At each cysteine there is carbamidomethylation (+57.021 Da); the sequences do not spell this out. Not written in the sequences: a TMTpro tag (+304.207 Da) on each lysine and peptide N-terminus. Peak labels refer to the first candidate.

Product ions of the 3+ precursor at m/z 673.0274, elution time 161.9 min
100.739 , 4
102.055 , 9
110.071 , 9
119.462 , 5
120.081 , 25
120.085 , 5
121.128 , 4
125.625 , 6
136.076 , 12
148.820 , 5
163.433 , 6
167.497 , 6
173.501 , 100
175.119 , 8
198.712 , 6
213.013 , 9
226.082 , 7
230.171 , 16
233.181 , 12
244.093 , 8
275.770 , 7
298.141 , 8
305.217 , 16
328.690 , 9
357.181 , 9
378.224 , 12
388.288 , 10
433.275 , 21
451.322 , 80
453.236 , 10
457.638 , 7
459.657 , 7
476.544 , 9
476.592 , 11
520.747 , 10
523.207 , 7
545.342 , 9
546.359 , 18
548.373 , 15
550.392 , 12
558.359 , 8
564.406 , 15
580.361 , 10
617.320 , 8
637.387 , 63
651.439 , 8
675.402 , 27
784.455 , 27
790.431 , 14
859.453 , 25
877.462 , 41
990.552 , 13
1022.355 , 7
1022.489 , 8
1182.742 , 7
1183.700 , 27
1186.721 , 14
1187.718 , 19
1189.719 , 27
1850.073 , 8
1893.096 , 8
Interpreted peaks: 451.322 is y1 +K, 580.361 is y2 +E, 637.387 is y3 +G, 784.455 is y4 +F, 433.275 is b1 +Q, 546.359 is b2 +L, 675.402 is b3 +E, 790.431 is b4 +N(deam), 877.462 is b5 +S, 990.552 is b6 +L, 859.453 is b5-18, 357.181 is int. LNE, 102.055 is imm. E, 120.081 is imm. F, 305.217 is tag ion
Putative peptide: QLEN(deam)SLNEFGEK, probability 99%
Mods: deamidation on N4 | Elemental formula: C76[13C]14H143N17[15N]4O30 | Theoretical neutral mass: 2016.0661 Da | Mass error: -2.8 ppm | Intensity explained: 43% | Source protein: Threonine--tRNA ligase 1, cytoplasmic (Tars1, Q9D0R2)

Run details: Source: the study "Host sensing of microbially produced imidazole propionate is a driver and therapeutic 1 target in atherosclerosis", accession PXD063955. Taxon: Mus musculus. Cells lysed in 2% SDS/TCEP buffer with protease and phosphatase inhibitors, boiled, clarified; protein digested and analysed by LC-MS/MS on an Orbitrap Fusion, likely isobaric-labelled multiplexes with peptide fractions. The proteins had been digested by trypsin. Spectra were recorded on Orbitrap Fusion using HCD fragmentation.